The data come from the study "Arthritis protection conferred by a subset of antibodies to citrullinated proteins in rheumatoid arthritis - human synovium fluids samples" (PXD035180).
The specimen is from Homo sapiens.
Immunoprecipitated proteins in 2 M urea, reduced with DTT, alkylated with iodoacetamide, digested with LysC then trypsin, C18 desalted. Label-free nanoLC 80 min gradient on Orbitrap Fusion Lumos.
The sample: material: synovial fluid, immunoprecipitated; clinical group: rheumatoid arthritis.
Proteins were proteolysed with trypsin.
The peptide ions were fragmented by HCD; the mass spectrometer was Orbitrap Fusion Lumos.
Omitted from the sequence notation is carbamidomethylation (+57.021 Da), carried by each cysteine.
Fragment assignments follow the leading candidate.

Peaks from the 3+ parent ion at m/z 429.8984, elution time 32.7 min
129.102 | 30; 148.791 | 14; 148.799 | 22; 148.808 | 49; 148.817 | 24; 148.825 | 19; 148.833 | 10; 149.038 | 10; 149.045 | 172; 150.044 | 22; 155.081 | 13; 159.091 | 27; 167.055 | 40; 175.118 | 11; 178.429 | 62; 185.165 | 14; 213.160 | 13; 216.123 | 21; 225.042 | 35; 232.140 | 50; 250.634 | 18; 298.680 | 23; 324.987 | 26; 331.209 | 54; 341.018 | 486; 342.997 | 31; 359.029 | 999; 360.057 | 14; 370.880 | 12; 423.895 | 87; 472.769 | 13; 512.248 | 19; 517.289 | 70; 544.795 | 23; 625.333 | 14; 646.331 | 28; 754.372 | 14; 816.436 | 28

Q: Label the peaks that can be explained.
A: y1 +R (175.118), y2 +G (232.140), y3 +V (331.209), y4 +W (517.289), y5 +E (646.331), y7 +GL (816.436), y8^2 +K (472.769), y10^2 +SG (544.795), y4-NH3^2 (250.634), b6-NH3 (512.248), b7-NH3 (625.333), b8-NH3 (754.372), prec-H2O^3 (423.895), imm. W (159.091)

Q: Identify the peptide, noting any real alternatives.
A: QASGKGLEWVGR
Posterior probability: 99%

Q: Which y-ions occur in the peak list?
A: y1, y2, y3, y4, y5, y7, y8 and y10.